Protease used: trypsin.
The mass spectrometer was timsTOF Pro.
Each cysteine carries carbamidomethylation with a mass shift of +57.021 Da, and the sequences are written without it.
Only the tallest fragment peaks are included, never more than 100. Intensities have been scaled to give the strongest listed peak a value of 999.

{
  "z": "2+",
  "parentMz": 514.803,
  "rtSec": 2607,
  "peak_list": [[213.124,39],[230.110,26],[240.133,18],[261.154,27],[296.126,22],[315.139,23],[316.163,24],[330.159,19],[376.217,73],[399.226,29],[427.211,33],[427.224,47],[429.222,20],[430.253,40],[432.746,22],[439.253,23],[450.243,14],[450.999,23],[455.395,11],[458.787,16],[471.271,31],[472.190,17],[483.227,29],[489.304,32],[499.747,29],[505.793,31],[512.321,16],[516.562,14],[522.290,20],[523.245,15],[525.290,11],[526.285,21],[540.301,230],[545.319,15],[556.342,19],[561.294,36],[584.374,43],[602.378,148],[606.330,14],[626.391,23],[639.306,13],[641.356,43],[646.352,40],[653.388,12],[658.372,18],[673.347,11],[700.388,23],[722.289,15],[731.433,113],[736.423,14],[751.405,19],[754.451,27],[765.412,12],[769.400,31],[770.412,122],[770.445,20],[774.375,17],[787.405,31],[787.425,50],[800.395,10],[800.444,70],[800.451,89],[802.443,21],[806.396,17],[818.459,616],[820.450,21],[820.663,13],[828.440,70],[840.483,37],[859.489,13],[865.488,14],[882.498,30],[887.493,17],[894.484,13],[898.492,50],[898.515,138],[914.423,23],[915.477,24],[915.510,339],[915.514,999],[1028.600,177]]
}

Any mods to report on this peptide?
None to report.

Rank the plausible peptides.
LPSELLTQK, probability 0.99

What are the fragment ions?
376.217 -> y3 | 399.226 -> a4 | 427.224 -> b4 | 489.304 -> y4 | 505.793 -> prec-H2O++ | 522.290 -> b5-H2O | 540.301 -> b5 | 584.374 -> y5-H2O | 602.378 -> y5 | 653.388 -> b6 | 731.433 -> y6 | 736.423 -> b7-H2O | 800.451 -> y7-H2O | 818.459 -> y7 | 882.498 -> b8 | 898.492 -> y8-NH3 | 915.514 -> y8 | 1028.600 -> prec

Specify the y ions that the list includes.
y3, y4, y5, y6, y7 and y8.

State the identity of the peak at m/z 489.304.
m/z 489.304 is assigned as y4, that is, the last 4 residues (LTQK), charge 1+.

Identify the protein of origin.
Putative hemolysin (SAMN05444388_10825, A0A1M5R6E0), residues 223 to 231 (other genes whose proteins hold it: 1).